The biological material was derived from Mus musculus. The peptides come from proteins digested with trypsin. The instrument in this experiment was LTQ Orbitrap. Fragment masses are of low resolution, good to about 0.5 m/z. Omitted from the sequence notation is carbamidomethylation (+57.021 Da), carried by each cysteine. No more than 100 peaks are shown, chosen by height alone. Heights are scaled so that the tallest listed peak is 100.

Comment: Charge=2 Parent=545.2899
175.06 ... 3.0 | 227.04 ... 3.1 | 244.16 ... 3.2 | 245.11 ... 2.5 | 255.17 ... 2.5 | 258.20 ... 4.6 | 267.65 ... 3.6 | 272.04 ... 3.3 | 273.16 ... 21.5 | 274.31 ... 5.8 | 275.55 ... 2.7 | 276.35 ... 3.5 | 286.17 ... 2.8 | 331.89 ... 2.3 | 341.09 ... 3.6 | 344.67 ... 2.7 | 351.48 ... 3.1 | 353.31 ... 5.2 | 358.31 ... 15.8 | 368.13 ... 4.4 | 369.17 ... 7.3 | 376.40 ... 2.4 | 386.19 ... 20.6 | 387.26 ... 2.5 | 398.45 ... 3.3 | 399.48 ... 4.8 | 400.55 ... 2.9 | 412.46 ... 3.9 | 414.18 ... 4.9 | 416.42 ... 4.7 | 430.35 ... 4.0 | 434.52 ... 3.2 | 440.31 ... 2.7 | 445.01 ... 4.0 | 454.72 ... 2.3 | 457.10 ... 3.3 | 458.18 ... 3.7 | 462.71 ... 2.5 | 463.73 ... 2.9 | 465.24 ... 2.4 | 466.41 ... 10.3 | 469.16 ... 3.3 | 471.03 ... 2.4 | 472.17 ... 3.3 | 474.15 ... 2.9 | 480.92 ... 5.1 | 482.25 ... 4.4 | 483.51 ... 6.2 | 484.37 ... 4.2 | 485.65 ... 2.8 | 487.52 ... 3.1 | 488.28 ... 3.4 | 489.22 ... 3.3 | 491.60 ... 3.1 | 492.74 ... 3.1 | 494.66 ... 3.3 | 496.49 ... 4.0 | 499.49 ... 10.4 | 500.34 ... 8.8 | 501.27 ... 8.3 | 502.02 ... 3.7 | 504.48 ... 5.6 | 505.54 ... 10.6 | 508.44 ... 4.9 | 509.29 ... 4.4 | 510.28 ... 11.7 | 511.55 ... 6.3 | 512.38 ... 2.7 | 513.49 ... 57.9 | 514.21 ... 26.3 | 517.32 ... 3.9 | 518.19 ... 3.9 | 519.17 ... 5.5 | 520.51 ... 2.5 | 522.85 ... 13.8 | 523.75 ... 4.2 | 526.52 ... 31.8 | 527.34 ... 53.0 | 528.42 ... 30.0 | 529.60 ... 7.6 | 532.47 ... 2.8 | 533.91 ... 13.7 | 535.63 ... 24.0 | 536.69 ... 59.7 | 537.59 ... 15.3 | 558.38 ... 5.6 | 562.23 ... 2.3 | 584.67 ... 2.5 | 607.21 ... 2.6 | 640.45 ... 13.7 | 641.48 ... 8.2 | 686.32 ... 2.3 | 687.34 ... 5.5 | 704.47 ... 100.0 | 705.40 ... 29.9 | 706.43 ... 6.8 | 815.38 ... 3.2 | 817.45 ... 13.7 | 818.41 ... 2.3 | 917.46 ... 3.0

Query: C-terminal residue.
The residue is lysine (K).

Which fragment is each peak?
y6 at 704.47, precursor-H2O^2 at 536.69, y6 iso1 at 705.40, b3 at 273.16, b4 at 386.19, a4 at 358.31, y7 at 817.45, y8^2 at 466.41, b4-NH3 at 369.17, y6-NH3 at 687.34, y2-NH3 at 258.20, b4-H2O at 368.13, b8 at 815.38, b3-H2O at 255.17, b4 iso1 at 387.26, b5-H2O at 465.24, y7 iso1 at 818.41

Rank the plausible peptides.
1) TGNLPANM(ox)KK [0.99]

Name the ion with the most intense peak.
The peak at m/z 704.47 is the ion y6, which here means the last 6 residues (PANMKK), charge 1+.

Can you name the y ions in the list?
y6, y7 and y8.

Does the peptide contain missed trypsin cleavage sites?
1 missed: after K9.

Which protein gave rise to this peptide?
Receptor-type tyrosine-protein phosphatase alpha (Ptpra, P18052), residues 579 to 588; number of other genes with the same peptide: 1.